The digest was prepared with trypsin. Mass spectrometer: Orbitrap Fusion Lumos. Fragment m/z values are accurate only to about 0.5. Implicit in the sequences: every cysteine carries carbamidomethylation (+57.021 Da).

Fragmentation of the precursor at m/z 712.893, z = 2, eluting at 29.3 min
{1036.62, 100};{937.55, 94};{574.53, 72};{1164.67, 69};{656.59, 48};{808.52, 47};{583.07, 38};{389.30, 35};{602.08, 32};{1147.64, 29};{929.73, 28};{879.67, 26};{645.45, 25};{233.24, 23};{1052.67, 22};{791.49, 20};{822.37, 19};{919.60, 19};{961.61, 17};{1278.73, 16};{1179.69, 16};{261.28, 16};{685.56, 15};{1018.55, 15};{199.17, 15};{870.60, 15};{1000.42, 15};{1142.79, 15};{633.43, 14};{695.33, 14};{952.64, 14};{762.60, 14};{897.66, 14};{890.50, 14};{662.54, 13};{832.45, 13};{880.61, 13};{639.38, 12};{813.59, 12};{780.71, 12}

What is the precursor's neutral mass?
Using (m/z − 1.00728) × 2, the mass is 1423.771 Da.

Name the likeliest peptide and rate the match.
LFQVEYAKEAVK
Conf.: high
Close rivals: none

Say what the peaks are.
574.53 -> y5, 645.45 -> y6, 808.52 -> y7, 937.55 -> y8, 1036.62 -> y9, 1164.67 -> y10, 583.07 -> y10(2+), 656.59 -> y11(2+), 261.28 -> b2, 389.30 -> b3, 1179.69 -> b10, 1278.73 -> b11, 791.49 -> y7-NH3, 919.60 -> y8-H2O, 1018.55 -> y9-H2O, 1147.64 -> y10-NH3, 961.61 -> b8-H2O, 233.24 -> a2

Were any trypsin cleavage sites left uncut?
1 skipped, after K8.

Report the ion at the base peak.
The ion observed at m/z 1036.62 is y9. It represents the last 9 residues (VEYAKEAVK), charge 1+.